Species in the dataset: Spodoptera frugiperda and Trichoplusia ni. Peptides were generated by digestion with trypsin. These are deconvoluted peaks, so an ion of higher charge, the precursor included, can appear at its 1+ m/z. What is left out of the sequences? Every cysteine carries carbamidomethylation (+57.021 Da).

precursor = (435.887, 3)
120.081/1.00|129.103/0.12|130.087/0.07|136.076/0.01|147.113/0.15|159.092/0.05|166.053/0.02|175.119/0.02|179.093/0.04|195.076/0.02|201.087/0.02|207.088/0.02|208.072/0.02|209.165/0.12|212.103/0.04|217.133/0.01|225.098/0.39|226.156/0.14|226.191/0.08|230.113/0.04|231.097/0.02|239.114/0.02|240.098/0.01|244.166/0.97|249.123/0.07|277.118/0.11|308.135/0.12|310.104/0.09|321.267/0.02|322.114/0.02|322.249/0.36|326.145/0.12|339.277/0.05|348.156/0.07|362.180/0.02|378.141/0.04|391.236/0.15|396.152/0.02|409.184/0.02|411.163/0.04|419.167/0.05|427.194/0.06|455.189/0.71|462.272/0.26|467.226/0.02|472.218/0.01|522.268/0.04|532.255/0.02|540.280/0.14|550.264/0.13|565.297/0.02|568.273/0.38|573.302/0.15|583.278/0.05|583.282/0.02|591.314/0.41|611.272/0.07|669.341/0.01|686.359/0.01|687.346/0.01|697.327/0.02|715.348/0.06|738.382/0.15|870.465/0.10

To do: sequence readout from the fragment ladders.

Charge 3+ and m/z 435.887 put the neutral mass of the precursor at 1304.639 Da.

y series | from C-terminus | start H2O + H+ (19.018):
y1 147.113: +128.095 = K
y2 244.166: +97.053 = P
y3 391.236: +147.070 = F
y4 462.272: +71.036 = A
y5 591.314: +129.042 = E
y6 738.382: +147.068 = F
Gap between the last y ion and the whole peptide (MH+): 567.26 = a gap, not read here

Starting from a proton (1.007), the b series reads from the N-terminus:
b2 225.098: +224.091 = possibly H + S
b3 326.145: +101.047 = T
b4 455.189: +129.044 = E
b5 568.273: +113.084 = L/I
b6 715.348: +147.075 = F

Result: <224.091>TELFEAFPK, incomplete where a mass is shown. Each L may be isoleucine.

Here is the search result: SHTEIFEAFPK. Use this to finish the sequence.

SH weighs 224.091, for the gap of 224.091.
The whole peptide comes to 1304.640 Da, against 1304.639 measured.

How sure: 99%
Peak assignments:
mz,ion
147.11,y_1
244.17,y_2
391.24,y_3
462.27,y_4
591.31,y_5
738.38,y_6
225.10,b_2
326.15,b_3
455.19,b_4
568.27,b_5
715.35,b_6
129.10,y_1-H2O
130.09,y_1-NH3
226.16,y_2-H2O
573.30,y_5-H2O
207.09,b_2-H2O
308.14,b_3-H2O
550.26,b_5-H2O
697.33,b_6-H2O
427.19,a_4
540.28,a_5
687.35,a_6
201.09,EA internal
231.10,TE internal
239.11,HT internal
249.12,FE-CO internal
277.12,FE internal
348.16,FEA internal
120.08,immonium F